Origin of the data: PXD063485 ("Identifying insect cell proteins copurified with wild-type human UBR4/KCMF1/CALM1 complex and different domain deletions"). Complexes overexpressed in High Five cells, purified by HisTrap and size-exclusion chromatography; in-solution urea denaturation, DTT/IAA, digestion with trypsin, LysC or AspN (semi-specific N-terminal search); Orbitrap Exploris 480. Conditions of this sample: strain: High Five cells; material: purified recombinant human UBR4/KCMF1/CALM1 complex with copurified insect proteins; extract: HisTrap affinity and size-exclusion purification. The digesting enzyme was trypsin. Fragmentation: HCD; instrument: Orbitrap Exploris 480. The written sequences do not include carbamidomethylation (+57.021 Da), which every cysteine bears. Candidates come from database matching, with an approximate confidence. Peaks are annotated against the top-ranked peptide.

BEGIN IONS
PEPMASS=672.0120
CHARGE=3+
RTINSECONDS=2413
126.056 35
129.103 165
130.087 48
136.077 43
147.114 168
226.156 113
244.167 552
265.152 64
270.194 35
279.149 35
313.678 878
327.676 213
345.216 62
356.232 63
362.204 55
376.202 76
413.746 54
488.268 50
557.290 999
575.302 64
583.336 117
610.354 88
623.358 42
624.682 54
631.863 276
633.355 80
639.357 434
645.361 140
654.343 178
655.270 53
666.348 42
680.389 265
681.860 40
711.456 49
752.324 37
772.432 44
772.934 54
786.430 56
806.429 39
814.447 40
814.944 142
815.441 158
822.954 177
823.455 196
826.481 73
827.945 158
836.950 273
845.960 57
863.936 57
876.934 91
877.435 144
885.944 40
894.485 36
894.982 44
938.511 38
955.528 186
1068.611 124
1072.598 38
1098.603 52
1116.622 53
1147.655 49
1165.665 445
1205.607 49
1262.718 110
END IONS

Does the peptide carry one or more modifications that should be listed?
Yes. Modification entry: phosphorylation on S5.

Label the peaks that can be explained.
ion	m/z
y1-H2O	129.103
y1-NH3	130.087
y1	147.114
y2-H2O	226.156
y2	244.167
b2	270.194
b5-H3PO4++	279.149
b6-H3PO4++	327.676
y3	345.216
y6++	356.232
b7-H3PO4++	376.202
y7++	413.746
b4	488.268
b5-H3PO4	557.290
y10++	583.336
y11++	631.863
precursor-H3PO4+++	639.357
b6-H3PO4	654.343
b5	655.270
y12++	680.389
y6	711.456
b6	752.324
b14-H3PO4++	786.430
y7	826.481
b15-H3PO4++	836.950
b15-H2O++	876.934
b15-NH3++	877.435
b15++	885.944
y8	955.528
y9	1068.611
y10-H2O	1147.655
y10	1165.665
b11-H3PO4	1205.607
y11	1262.718

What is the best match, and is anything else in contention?
RLSMS[+79.9663]PPPIEDRPITPK
ID confidence: 0.98